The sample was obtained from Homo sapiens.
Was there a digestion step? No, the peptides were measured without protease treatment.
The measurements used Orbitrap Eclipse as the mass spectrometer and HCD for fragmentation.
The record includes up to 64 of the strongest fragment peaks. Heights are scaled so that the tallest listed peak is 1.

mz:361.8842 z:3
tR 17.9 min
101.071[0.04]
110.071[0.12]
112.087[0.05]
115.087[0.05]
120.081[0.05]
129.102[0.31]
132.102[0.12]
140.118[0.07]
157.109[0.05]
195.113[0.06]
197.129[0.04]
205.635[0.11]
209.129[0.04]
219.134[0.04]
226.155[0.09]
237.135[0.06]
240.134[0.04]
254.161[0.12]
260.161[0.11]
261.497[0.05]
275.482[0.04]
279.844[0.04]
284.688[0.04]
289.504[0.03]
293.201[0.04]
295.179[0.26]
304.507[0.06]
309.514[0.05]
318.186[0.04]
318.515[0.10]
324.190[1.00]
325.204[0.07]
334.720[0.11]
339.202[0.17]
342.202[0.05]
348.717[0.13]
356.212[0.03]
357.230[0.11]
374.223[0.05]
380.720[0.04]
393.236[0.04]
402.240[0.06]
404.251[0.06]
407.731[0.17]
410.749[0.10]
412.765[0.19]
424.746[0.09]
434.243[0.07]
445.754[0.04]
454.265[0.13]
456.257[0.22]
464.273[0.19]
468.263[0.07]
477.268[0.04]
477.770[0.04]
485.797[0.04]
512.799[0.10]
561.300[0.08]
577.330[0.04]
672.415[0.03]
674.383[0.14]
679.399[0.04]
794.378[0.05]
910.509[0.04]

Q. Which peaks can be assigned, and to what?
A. 132.102 y1 +L, 219.134 y2 +S, 577.330 y5 +TRT, 674.383 y6 +P, 464.273 y8^2+ +PR, 254.161 b2 +RP, 205.635 b3^2+ +R, 910.509 y8-NH3, 237.135 b2-NH3, 393.236 b3-NH3, 374.223 b6-NH3^2+, 424.746 b7-NH3^2+, 468.263 b8-NH3^2+, 356.212 precursor-NH3^3+, 112.087 Imm-R-NH3

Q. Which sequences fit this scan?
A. RPRPTRTSL
How sure: 99%
Next best: none found

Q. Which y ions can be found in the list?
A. y1, y2, y5, y6 and y8.

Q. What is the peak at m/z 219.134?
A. The signal at m/z 219.134 corresponds to y2, namely the last 2 residues (SL), charge 1+.

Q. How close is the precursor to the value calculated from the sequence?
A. The error is -0.1 ppm, given a calculated m/z of 361.8842.